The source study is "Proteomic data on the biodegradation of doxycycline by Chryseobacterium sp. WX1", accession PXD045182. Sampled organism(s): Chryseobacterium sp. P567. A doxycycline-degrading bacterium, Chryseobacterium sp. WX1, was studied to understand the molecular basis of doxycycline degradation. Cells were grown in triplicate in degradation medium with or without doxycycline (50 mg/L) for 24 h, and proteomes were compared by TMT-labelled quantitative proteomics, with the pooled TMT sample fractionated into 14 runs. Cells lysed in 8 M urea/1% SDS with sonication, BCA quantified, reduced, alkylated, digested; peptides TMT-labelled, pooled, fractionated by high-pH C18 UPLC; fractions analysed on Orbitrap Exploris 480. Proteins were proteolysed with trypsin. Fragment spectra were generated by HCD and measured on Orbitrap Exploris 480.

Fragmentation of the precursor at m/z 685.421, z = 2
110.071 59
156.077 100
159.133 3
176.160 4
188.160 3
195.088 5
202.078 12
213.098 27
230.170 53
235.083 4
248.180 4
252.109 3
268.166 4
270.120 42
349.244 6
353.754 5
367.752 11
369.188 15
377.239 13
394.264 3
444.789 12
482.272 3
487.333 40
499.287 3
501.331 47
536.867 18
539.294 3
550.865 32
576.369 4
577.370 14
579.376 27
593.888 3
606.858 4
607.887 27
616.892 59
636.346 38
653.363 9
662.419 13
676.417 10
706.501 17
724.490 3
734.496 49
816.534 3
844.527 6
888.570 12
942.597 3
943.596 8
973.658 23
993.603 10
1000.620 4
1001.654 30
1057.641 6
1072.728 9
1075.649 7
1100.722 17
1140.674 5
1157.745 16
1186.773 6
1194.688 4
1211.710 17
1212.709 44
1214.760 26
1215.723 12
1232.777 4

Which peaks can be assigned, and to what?
- y1 +H, 156.077
- y2 +G, 213.098
- y3 +G, 270.120
- y4 +V, 369.188
- y5 +L, 482.272
- y6 +G, 539.294
- y7 +P, 636.346
- y8 +K(tmt), 993.603
- b1 +(tmt)-F, 377.239
- b2 +K(tmt), 734.496
- b4 +PG, 888.570
- b4^2, 444.789
- b5 +L, 1001.654
- b5^2, 501.331
- b6 +V, 1100.722
- b6^2, 550.865
- b7 +G, 1157.745
- b7^2, 579.376
- b8 +G, 1214.760
- b8^2, 607.887
- y2-H2O, 195.088
- y3-H2O, 252.109
- a1, 349.244
- a2, 706.501
- a5, 973.658
- a6, 1072.728
- a8, 1186.773
- prec-H2O^2, 676.417
- int PGL, 268.166
- imm H, 110.071
- tag ion, 230.170

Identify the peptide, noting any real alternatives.
(tmt)-FK(tmt)PGLVGGH
Confidence: confident, 99%

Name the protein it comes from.
Nucleotide sugar dehydrogenase (EU348_16750, A0A411DQT2, Chryseobacterium indologenes), residues 261 to 269.